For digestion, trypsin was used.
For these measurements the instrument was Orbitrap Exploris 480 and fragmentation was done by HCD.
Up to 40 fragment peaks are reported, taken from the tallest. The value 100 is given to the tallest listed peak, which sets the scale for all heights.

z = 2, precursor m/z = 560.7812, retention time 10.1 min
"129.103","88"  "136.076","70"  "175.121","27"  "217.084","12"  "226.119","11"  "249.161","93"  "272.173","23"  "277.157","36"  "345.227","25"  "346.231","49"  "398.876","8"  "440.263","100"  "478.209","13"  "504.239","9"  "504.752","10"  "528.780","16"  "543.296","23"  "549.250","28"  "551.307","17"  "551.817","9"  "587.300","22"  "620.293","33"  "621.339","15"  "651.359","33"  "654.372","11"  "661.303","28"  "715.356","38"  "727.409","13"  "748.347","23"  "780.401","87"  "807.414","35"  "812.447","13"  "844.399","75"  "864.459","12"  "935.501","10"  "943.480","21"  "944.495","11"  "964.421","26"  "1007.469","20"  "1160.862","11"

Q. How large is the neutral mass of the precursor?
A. Neutral mass = 2 × (m/z − 1.00728) = 1119.548 Da.

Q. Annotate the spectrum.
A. y1 +R (175.121) | y2 +P (272.173) | y4 +PA (440.263) | y5 +M[Oxidation] (587.300) | y6 +Q (715.356) | y7 +E (844.399) | y8 +Y (1007.469) | y8++ (504.239) | b2 +LY (277.157) | y6-CH4SO (651.359) | y7-CH4SO (780.401) | a2 (249.161) | prec-CH4SO++ (528.780) | imm. Y (136.076)

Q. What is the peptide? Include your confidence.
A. {"LYEQM[Oxidation]PAPR": 0.99}
Likely also present: GVSEQAAGMDR/2 at m/z 560.76, with y4 (478.209) | y5 (549.250) | y7 (748.347) | y9 (964.421)